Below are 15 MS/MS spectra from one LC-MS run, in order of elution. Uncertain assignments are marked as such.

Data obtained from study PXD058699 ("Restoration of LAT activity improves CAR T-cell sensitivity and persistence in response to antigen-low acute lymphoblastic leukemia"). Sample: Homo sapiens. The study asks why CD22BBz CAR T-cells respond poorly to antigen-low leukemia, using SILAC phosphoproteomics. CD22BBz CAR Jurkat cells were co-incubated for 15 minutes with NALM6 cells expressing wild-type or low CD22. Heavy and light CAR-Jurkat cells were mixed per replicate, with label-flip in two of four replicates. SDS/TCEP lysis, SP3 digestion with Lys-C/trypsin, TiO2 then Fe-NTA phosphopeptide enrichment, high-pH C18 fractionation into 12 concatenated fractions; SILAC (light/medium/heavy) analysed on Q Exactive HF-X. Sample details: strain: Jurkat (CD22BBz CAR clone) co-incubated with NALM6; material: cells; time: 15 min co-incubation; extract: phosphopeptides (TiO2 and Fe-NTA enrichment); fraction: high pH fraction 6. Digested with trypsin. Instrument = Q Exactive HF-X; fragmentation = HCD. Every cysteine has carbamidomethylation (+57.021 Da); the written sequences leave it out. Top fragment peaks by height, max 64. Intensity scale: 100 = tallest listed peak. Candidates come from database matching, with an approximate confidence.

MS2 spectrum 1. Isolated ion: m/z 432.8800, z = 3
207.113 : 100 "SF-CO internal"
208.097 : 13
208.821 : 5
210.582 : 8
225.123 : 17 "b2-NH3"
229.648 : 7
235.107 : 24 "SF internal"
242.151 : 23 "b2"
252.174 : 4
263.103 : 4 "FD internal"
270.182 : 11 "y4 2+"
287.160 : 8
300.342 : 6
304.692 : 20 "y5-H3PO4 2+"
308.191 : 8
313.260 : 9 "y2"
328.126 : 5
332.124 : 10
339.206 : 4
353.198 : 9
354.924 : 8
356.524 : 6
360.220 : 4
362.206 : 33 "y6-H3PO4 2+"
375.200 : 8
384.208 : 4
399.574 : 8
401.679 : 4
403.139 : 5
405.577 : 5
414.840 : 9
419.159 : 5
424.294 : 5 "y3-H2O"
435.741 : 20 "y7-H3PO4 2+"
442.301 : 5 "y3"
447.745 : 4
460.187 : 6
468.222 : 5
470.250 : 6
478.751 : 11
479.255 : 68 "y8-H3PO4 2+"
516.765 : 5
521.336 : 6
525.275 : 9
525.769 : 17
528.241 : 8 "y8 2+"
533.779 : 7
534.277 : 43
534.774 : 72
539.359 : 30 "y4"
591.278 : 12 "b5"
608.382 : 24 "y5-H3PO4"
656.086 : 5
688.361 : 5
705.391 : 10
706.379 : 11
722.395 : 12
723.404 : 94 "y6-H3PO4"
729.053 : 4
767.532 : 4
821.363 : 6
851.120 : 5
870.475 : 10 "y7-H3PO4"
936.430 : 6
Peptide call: LQSFDS[+79.9663]PER[+6.0201]K[+4.0251], firm, 99%
Molecular formula: C46[13C]6H80[2H]4N15O21P
Error: +2.0 ppm
Bond coverage: 5 of 9
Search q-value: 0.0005
Taxon: Homo sapiens
Observed mass: 1295.618 Da

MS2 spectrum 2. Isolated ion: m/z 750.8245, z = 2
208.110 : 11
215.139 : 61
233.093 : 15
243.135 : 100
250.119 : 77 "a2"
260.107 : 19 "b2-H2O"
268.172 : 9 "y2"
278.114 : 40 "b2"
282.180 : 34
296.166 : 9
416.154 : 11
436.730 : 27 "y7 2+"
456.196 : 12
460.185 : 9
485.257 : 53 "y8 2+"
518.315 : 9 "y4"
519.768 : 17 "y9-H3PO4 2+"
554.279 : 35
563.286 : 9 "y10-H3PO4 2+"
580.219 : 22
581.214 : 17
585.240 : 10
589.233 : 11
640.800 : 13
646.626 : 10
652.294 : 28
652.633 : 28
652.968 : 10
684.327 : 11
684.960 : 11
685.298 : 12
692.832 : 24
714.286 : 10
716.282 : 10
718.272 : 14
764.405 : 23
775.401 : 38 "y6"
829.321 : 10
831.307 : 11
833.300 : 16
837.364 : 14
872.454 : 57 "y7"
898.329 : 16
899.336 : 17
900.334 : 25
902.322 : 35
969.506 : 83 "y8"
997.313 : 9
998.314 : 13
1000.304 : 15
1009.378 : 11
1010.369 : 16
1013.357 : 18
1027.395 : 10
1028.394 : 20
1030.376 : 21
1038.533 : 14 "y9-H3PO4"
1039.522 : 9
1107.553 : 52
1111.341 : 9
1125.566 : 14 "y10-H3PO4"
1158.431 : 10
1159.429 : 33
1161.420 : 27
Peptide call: NYSS[+79.9663]PPPCHLSR[+6.0201], firm, 99%
Molecular formula: C54[13C]6H92N19O22PS
Error: +1.4 ppm
Bond coverage: 6 of 11
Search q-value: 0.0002
Taxon: Homo sapiens
Observed mass: 1499.634 Da

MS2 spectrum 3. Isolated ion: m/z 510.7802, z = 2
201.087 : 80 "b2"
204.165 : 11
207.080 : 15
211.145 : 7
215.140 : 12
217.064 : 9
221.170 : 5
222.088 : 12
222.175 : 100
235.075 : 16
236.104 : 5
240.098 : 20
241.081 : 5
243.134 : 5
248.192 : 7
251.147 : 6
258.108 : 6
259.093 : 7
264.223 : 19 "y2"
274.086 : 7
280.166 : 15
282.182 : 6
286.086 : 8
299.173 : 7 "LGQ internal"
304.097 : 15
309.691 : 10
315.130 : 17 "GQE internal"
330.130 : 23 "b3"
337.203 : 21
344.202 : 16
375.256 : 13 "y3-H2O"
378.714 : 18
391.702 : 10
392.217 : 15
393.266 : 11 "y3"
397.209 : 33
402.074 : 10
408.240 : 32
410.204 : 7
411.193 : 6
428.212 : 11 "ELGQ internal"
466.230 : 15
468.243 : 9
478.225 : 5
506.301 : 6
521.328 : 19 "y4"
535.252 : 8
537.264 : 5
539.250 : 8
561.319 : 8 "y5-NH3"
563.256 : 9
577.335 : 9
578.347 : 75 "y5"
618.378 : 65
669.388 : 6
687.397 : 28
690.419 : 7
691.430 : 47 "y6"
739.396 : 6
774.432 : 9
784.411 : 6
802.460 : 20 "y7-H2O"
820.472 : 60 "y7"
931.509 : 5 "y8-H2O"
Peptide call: AEELGQELK[+4.0251], firm, 99%
Molecular formula: C43H69[2H]4N11O17
Error: +2.1 ppm
Bond coverage: 6 of 8
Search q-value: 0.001
Taxon: Homo sapiens
Observed mass: 1019.546 Da

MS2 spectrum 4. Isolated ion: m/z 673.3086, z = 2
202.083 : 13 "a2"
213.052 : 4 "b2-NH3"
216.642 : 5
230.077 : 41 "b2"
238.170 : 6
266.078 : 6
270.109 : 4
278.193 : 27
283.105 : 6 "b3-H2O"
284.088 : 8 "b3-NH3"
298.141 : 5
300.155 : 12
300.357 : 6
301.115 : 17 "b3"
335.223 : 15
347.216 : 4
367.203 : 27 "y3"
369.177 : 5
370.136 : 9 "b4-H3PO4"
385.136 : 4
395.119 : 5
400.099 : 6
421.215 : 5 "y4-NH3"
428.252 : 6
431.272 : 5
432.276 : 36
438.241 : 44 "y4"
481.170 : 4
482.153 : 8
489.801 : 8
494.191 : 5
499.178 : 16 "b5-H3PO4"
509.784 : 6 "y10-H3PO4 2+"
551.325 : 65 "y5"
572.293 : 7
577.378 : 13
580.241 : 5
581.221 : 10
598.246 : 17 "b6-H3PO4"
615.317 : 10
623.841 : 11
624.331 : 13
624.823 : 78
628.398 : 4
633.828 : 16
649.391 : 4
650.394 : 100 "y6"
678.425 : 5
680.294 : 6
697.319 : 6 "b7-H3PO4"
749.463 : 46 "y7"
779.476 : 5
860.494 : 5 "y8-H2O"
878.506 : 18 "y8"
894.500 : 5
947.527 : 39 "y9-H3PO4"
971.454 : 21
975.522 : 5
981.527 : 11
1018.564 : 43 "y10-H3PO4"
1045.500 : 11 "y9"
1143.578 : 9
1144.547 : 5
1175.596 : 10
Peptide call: NDAS[+79.9663]EVVLAGER[+6.0201], firm, 99%
Molecular formula: C45[13C]6H87N16O24P
Error: +0.6 ppm
Bond coverage: 8 of 11
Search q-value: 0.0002
Taxon: Homo sapiens
Observed mass: 1344.603 Da

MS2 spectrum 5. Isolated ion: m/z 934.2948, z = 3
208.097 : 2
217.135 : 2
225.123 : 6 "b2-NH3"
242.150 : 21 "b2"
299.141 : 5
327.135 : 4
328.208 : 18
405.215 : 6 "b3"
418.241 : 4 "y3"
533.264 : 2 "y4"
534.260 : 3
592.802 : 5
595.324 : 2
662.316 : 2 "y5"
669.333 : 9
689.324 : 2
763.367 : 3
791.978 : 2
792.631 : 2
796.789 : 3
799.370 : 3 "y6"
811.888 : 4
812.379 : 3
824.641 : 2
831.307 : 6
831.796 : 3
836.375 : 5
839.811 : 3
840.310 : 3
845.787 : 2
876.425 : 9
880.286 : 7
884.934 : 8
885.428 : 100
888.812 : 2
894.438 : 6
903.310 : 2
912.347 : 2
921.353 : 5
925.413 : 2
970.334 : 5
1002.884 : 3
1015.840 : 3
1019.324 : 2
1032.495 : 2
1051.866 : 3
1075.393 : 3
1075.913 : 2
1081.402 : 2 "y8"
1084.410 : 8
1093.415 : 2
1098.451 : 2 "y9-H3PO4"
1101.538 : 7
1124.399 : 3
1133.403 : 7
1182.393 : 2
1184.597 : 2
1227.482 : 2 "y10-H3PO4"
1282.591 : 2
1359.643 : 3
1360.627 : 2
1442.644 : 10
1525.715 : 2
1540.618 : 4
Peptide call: LQYYYS[+79.9663]S[+79.9663]S[+79.9663]EDEDS[+79.9663]DHEDKDR, speculative, 20%; else LQYYY[+79.9663]S[+79.9663]S[+79.9663]SEDEDS[+79.9663]DHEDKDR, speculative, 15%; else LQYYY[+79.9663]S[+79.9663]SS[+79.9663]EDEDS[+79.9663]DHEDKDR, speculative, 15%; else LQYYY[+79.9663]SS[+79.9663]S[+79.9663]EDEDS[+79.9663]DHEDKDR, speculative, 10%
Same sequence; the site is what is uncertain.
Observed mass: 2799.863 Da

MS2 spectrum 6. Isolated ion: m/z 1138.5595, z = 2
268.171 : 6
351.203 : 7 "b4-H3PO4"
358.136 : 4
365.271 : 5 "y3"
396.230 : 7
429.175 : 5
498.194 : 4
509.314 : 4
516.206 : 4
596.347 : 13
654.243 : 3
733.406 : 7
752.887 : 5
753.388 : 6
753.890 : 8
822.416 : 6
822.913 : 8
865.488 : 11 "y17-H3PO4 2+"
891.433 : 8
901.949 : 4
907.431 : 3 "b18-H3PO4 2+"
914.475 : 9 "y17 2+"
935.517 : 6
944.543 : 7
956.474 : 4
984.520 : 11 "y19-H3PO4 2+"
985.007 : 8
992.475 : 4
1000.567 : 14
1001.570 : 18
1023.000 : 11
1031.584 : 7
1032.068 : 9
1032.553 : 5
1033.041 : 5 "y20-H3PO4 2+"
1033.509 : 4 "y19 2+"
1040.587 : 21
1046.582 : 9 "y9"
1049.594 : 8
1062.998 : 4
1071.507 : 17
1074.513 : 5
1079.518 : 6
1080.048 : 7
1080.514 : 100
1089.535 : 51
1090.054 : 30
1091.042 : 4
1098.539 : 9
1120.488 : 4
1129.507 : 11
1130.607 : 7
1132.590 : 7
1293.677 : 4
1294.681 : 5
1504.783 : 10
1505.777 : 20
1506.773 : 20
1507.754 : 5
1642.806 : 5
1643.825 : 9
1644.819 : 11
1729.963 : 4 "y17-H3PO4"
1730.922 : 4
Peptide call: IPGT[+79.9663]PGAGGR[+6.0201]LS[+79.9663]PENNQVLTK[+4.0251], good, 85%
Molecular formula: C84[13C]6H150[2H]4N28O36P2
Error: +1.6 ppm
Bond coverage: 4 of 20
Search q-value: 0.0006
Taxon: Homo sapiens
Observed mass: 2275.104 Da

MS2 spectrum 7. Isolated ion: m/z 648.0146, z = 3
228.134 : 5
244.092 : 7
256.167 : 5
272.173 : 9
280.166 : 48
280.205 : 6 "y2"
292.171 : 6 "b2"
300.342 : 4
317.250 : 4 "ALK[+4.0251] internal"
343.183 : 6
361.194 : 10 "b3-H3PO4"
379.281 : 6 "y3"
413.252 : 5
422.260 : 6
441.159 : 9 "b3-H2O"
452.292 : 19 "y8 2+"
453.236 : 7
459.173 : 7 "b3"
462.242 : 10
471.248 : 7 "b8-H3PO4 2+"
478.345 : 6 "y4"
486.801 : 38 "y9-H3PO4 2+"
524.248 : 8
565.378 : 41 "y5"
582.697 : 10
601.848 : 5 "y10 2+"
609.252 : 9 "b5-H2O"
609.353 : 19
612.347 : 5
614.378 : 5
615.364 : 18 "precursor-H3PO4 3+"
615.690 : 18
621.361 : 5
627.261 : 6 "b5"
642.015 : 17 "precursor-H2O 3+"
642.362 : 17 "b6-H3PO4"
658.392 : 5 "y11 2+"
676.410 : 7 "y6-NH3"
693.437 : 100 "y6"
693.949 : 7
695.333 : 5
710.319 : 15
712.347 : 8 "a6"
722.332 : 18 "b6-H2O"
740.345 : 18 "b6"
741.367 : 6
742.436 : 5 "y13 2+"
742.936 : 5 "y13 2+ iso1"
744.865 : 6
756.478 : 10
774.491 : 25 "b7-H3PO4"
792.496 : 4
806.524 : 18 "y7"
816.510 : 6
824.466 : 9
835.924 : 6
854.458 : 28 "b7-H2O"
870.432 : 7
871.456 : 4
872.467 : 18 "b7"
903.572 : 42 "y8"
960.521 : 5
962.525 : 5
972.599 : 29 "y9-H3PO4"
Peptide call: ER[+6.0201]S[+79.9663]PALK[+4.0251]S[+79.9663]PLQSVVVR[+6.0201], firm, 99%
Molecular formula: C65[13C]12H134[2H]4N24O29P2
Error: +1.5 ppm
Bond coverage: 12 of 15
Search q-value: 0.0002
Taxon: Homo sapiens
Observed mass: 1941.022 Da

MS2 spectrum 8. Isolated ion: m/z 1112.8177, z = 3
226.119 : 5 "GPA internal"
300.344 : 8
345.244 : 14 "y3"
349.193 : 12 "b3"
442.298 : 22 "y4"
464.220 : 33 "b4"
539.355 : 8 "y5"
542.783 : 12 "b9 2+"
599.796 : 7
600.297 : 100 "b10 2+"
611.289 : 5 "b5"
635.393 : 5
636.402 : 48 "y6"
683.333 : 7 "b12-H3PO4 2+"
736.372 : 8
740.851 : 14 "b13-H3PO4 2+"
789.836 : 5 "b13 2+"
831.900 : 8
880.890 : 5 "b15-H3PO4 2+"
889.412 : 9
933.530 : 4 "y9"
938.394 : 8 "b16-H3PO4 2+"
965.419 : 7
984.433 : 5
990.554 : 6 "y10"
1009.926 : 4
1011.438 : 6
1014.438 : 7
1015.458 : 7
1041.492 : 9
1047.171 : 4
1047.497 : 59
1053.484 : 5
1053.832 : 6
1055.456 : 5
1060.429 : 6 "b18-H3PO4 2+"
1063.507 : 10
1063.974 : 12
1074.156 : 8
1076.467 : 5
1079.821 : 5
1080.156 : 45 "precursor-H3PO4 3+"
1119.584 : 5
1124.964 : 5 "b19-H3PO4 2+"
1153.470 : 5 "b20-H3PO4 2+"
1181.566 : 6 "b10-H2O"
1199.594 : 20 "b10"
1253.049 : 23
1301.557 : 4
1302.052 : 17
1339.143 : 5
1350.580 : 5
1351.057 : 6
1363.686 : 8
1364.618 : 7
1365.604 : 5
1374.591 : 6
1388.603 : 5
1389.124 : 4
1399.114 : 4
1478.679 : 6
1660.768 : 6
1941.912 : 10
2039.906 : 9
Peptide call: R[+6.0201]ADDFPVR[+6.0201]DDPS[+79.9663]DVT[+79.9663]DEDEGPAEPPPPPK[+4.0251], firm, 99%
Molecular formula: C123[13C]12H200[2H]4N36O58P2
Error: +1.9 ppm
Bond coverage: 12 of 28
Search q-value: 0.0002
Taxon: Homo sapiens
Observed mass: 3335.431 Da

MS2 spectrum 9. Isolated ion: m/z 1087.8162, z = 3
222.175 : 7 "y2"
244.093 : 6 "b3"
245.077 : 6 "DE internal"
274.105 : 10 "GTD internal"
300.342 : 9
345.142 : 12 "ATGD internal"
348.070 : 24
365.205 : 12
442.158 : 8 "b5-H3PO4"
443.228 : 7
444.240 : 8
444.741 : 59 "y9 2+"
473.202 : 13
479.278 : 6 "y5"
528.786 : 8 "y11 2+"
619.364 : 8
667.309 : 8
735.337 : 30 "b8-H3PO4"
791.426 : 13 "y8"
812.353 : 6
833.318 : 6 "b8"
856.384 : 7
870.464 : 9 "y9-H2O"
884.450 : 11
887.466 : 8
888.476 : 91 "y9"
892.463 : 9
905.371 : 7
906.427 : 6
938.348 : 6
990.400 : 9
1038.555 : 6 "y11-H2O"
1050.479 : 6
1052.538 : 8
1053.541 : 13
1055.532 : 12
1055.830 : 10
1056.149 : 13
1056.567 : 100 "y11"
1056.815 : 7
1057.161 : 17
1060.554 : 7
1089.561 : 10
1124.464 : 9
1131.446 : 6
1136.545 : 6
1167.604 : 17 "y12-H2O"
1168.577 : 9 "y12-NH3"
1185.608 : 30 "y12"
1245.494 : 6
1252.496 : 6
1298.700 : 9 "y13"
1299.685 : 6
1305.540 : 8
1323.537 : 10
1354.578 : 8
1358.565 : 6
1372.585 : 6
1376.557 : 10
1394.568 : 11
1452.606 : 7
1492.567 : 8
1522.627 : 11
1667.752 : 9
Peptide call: GEGES[+79.9663]PPVNGTDEAAGATGDAIEPAPPSQGAEAK[+4.0251], fair, 75%; else GEGESPPVNGTDEAAGAT[+79.9663]GDAIEPAPPSQGAEAK[+4.0251], speculative, 15%
Same sequence; the site is what is uncertain.
Taxon: Homo sapiens
Observed mass: 3260.427 Da

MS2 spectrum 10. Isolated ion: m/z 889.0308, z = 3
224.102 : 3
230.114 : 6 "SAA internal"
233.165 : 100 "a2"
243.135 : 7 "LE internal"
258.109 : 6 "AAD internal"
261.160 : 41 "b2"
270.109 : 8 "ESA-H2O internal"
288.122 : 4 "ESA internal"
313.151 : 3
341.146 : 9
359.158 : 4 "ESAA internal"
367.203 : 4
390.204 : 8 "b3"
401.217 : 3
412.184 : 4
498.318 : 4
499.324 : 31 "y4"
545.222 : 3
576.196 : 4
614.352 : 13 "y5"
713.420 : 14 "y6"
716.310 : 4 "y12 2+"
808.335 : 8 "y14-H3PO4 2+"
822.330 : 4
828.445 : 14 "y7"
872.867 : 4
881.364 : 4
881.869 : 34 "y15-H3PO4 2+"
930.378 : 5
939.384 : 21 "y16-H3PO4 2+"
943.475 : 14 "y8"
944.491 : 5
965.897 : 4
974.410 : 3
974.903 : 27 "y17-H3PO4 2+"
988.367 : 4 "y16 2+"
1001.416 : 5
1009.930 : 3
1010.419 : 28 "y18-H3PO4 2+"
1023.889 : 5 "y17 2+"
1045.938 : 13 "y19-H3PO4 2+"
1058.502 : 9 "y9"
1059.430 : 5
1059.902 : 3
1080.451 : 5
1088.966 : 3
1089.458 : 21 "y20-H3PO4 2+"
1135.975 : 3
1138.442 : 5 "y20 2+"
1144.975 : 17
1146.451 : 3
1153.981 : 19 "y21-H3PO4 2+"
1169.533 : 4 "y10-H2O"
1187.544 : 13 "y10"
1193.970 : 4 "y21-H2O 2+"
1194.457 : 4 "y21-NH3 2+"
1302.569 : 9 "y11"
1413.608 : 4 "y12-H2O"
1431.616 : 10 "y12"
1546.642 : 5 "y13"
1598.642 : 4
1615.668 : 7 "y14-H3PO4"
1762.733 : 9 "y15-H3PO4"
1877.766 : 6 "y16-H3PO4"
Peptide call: FLESAAADFS[+79.9663]DEDEDDDVDGR[+6.0201]EK[+4.0251], firm, 99%
Molecular formula: C100[13C]6H152[2H]4N27O51P
Error: +2.7 ppm
Bond coverage: 14 of 22
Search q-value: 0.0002
Taxon: Homo sapiens
Observed mass: 2664.071 Da

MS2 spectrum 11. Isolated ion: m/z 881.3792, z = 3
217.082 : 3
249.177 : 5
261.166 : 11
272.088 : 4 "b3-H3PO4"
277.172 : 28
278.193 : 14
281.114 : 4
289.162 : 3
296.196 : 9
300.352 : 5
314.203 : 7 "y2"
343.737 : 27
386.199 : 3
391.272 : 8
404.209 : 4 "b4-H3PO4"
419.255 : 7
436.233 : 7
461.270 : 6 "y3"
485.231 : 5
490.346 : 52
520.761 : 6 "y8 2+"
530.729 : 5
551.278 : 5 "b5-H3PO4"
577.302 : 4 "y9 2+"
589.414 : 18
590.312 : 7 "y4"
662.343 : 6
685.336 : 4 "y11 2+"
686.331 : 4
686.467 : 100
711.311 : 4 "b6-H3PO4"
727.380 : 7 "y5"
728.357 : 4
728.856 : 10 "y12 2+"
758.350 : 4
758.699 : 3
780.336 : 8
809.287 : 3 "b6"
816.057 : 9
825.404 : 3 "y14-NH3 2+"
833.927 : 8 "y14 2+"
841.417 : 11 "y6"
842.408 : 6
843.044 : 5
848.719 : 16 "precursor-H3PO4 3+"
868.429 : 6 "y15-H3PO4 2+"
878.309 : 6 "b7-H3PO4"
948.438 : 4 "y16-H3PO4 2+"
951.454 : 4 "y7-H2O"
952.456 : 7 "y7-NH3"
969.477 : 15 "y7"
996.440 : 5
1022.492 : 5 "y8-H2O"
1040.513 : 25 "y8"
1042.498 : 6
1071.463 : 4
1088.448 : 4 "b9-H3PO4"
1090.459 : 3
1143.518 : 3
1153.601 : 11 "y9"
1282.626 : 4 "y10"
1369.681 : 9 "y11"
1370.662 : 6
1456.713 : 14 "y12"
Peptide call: SS[+79.9663]DK[+4.0251]FCS[+79.9663]PISSELAQNHEFYK[+4.0251], fair, 65%; else S[+79.9663]SDK[+4.0251]FCS[+79.9663]PISSELAQNHEFYK[+4.0251], speculative, 35%
Same sequence; the site is what is uncertain.
Taxon: Homo sapiens
Observed mass: 2641.116 Da

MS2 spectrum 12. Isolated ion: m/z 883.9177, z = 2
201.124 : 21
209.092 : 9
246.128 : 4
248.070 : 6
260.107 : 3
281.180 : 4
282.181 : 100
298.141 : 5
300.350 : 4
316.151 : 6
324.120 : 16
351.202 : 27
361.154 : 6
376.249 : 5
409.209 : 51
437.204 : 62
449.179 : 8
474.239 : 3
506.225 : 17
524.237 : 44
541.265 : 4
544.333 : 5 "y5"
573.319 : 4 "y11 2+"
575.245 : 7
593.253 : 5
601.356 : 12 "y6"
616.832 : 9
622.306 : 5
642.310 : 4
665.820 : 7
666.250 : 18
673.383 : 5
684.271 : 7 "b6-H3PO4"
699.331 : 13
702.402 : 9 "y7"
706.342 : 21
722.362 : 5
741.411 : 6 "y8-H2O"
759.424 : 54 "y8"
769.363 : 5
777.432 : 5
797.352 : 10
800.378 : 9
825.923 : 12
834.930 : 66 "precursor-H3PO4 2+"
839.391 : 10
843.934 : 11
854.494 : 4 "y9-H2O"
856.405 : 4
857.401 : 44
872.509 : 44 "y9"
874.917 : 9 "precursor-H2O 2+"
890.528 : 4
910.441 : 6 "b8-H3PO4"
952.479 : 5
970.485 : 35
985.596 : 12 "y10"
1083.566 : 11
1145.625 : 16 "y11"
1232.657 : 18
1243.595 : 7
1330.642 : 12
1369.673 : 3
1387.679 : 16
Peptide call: Q[+0.9840]PDIS[+79.9663]CILGTGGKSPR, good, 85%
Molecular formula: C70H120N21O28PS
Error: +7.8 ppm
Bond coverage: 7 of 15
Taxon: Homo sapiens
Observed mass: 1765.821 Da

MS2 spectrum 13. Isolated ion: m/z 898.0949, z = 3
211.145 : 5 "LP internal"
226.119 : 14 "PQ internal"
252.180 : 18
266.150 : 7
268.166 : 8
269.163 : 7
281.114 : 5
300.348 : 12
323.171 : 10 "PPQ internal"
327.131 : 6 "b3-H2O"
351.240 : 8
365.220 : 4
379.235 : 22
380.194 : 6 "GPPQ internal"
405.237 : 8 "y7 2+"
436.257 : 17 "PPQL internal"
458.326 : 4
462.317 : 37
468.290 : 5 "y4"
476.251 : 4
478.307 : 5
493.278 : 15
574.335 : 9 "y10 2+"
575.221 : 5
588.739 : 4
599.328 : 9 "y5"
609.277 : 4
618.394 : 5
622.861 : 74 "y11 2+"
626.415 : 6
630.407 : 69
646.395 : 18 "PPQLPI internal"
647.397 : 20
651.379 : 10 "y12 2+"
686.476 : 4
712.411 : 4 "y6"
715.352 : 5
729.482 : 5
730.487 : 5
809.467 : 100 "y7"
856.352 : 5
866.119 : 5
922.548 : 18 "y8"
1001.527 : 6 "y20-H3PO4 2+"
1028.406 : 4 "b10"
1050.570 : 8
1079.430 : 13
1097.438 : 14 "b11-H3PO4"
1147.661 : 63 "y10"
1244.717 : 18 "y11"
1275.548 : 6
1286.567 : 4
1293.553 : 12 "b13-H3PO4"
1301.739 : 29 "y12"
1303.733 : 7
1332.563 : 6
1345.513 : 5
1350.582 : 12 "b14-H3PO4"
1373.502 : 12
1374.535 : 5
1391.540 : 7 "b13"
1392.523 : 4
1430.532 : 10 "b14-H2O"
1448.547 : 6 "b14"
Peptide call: ESQM[+15.9949]TPSHGGS[+79.9663]PVGPPQLPIMSSLR[+6.0201], fair, 75%; else ESQM[+15.9949]T[+79.9663]PSHGGSPVGPPQLPIMSSLR[+6.0201], speculative, 10%
Same sequence; the site is what is uncertain.
Taxon: Homo sapiens
Observed mass: 2691.263 Da

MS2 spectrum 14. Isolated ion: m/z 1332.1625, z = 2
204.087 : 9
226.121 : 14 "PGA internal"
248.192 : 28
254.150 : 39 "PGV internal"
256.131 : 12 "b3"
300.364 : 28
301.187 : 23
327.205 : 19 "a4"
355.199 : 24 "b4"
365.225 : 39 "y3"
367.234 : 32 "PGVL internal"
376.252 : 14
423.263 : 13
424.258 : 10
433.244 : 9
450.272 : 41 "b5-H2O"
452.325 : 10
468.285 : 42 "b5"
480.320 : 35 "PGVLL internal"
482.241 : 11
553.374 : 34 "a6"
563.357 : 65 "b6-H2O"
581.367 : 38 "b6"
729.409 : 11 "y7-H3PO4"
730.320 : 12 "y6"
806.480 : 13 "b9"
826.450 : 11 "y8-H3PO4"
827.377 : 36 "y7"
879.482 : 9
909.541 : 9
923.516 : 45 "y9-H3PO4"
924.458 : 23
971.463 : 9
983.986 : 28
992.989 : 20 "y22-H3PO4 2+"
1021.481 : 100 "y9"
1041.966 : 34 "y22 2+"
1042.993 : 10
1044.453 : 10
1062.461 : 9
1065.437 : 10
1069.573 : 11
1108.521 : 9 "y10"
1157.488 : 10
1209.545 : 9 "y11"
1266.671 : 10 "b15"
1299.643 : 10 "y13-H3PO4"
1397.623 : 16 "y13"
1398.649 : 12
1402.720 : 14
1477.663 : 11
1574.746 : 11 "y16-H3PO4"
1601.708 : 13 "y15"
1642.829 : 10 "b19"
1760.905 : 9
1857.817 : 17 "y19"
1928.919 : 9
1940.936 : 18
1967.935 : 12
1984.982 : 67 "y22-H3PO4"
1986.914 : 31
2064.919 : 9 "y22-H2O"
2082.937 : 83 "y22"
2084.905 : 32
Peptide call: TPGVLLPGAGGAAGFGMTSPPPPTS[+79.9663]PSR[+6.0201], good, 90%; else TPGVLLPGAGGAAGFGMTSPPPPT[+79.9663]SPSR[+6.0201], speculative, 5%
Same sequence; the site is what is uncertain.
Molecular formula: C108[13C]6H182N31O38PS
Error: +6.9 ppm
Bond coverage: 13 of 27
Observed mass: 2662.310 Da

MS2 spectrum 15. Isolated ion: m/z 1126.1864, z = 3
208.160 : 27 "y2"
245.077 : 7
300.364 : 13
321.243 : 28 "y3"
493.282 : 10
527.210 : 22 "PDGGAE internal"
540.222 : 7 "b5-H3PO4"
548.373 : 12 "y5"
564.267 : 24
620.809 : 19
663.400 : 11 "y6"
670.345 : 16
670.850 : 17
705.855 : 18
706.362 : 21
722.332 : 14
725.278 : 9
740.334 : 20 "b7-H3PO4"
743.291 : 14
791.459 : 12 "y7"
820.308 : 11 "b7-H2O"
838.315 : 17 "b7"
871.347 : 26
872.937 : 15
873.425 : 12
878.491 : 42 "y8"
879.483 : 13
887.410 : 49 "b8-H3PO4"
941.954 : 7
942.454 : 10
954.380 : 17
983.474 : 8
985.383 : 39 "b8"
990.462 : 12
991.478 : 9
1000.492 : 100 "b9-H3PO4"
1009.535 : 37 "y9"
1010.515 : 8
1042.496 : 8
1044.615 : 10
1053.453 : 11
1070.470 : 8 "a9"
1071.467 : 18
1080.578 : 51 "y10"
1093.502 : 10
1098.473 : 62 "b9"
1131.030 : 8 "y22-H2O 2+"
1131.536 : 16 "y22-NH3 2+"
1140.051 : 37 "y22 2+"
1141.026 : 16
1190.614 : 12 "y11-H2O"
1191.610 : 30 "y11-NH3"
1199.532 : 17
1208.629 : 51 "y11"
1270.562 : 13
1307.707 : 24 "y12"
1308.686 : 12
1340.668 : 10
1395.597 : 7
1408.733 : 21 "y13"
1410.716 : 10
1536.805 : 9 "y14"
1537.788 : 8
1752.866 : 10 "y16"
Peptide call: AFS[+79.9663]HDSIFIPDGGAESEQTVQAMSQDNILGK[+4.0251], good, 95%
Molecular formula: C141H215[2H]4N38O54PS
Error: +3.1 ppm
Bond coverage: 16 of 30
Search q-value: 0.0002
Taxon: Homo sapiens
Observed mass: 3375.537 Da